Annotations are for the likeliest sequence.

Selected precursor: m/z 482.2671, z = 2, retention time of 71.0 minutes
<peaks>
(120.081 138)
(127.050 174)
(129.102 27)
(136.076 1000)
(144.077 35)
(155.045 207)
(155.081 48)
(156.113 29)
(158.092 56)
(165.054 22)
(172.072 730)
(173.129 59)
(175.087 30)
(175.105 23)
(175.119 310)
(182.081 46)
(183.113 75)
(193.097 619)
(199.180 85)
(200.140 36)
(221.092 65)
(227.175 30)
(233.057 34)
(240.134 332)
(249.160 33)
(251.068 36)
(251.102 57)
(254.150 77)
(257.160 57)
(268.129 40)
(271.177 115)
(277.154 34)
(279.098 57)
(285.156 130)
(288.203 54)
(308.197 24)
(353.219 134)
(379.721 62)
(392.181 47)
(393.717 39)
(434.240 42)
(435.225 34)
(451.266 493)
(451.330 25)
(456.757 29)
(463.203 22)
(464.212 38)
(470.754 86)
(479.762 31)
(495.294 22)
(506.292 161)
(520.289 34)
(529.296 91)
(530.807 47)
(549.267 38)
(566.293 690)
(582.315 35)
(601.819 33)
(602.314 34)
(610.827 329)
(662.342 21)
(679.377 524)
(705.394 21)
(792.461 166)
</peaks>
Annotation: {"y1": 175.119, "y2": 288.203, "y3": 451.266, "y4": 566.293, "y5": 679.377, "y6": 792.461, "b2": 172.072, "b3": 285.156, "y1-NH3": 158.092, "y2-NH3": 271.177, "y3-NH3": 434.240, "y4-NH3": 549.267, "b2-NH3": 155.045, "b3-NH3": 268.129, "a2": 144.077, "a3": 257.160, "int. LL-CO": 199.180, "int. LL": 227.175, "int. YL-CO": 249.160, "int. DY-CO": 251.102, "int. YL": 277.154, "int. DY": 279.098, "int. LDY": 392.181, "immonium Y": 136.076}
Suggested sequence: GNLLDYLR (0.99)
Mods: none | Elemental formula: C43H70N12O13 | Calculated monoisotopic mass: 962.5185 Da | Error: +1.2 ppm | Backbone bonds with an ion: 6 of 7 | From protein: non-specific protein-tyrosine kinase (PTSG_06415, F2UBY9) | Location: 349-356 | Residues whose order the peaks leave open: G1-N2

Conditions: Proteolysis: trypsin.